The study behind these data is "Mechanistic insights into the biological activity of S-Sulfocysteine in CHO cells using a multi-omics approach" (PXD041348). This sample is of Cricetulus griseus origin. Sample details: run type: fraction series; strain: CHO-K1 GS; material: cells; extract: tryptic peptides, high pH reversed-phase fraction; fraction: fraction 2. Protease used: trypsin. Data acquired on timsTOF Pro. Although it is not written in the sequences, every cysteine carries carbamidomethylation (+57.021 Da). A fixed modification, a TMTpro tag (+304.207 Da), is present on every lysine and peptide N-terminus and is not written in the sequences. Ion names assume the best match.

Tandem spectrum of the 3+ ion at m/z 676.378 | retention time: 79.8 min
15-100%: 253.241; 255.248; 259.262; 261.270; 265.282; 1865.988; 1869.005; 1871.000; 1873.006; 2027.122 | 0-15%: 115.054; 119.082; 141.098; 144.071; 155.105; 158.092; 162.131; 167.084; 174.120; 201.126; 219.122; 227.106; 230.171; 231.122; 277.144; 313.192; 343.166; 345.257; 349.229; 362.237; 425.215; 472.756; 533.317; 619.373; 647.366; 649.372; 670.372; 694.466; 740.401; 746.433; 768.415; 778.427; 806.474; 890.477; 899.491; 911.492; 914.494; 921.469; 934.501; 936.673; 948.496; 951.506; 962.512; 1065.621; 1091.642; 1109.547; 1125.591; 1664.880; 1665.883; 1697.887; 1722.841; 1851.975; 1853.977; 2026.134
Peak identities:
| m/z | ion |
|---|---|
| 694.466 | y(3) |
| 1065.621 | y(6) |
| 533.317 | y(6)(2+) |
| 1665.883 | y(12) |
| 362.237 | b(1) |
| 647.366 | b(4) |
| 746.433 | b(5) |
| 962.512 | b(7) |
| 158.092 | y(1)-NH3 |
| 806.474 | y(4)-NH3 |
| 619.373 | a(4) |
| 670.372 | precursor-H2O(3+) |
| 2027.122 | precursor |
Call: GPSTVTDLEESKR (prob. 90%)
Modifications: only the fixed ones | Chemical formula: C74[13C]14H149N19[15N]4O30 | Theoretical neutral mass: 2026.1192 Da | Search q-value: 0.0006